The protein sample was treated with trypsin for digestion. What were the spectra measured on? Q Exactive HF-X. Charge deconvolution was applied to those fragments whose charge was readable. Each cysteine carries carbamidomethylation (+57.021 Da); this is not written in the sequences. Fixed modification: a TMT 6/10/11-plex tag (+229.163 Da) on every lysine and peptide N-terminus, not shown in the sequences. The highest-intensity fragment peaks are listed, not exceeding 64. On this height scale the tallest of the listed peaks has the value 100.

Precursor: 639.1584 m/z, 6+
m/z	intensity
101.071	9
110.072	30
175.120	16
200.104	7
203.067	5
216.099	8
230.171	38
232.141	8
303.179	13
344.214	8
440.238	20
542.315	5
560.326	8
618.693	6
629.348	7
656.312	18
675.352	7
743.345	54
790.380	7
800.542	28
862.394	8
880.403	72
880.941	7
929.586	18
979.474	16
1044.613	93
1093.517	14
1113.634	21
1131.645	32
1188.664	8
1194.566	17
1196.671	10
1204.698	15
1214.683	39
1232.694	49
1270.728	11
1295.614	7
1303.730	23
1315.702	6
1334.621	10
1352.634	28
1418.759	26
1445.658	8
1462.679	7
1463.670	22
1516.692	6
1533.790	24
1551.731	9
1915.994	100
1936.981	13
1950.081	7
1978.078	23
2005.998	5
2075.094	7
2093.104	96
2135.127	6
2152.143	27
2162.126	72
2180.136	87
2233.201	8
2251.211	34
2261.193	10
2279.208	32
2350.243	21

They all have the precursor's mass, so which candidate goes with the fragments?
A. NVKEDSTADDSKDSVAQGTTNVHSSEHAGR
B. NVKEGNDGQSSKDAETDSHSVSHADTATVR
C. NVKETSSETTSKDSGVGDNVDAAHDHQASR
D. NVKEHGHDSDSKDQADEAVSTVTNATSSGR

It is A, NVKEDSTADDSKDSVAQGTTNVHSSEHAGR.

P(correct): 0.99
Explained peaks:
m/z 101.071: Imm-Q
m/z 110.072: Imm-H
m/z 175.120: y1
m/z 200.104: AQ internal
m/z 203.067: DS internal
m/z 216.099: TN internal
m/z 230.171: whole tag
m/z 232.141: y2
m/z 303.179: y3
m/z 344.214: b1
m/z 440.238: y4
m/z 542.315: DSK-18 internal
m/z 560.326: DSK internal
m/z 656.312: y6
m/z 675.352: DDSK internal
m/z 743.345: y7
m/z 800.542: b3
m/z 862.394: y8-18
m/z 880.403: y8
m/z 929.586: b4
m/z 979.474: y9
m/z 1044.613: b5
m/z 1093.517: y10
m/z 1113.634: b6-18
m/z 1131.645: b6
m/z 1194.566: y11
m/z 1204.698: a7
m/z 1214.683: b7-18
m/z 1232.694: b7
m/z 1295.614: y12
m/z 1303.730: b8
m/z 1334.621: y13-18
m/z 1352.634: y13
m/z 1418.759: b9
m/z 1462.679: y14-18
m/z 1463.670: y14-17
m/z 1533.790: b10
m/z 1551.731: y15
m/z 1950.081: a12
m/z 1978.078: b12
m/z 2075.094: b13-18
m/z 2093.104: b13
m/z 2152.143: a14
m/z 2162.126: b14-18
m/z 2180.136: b14
m/z 2251.211: a15
m/z 2261.193: b15-18
m/z 2279.208: b15
m/z 2350.243: b16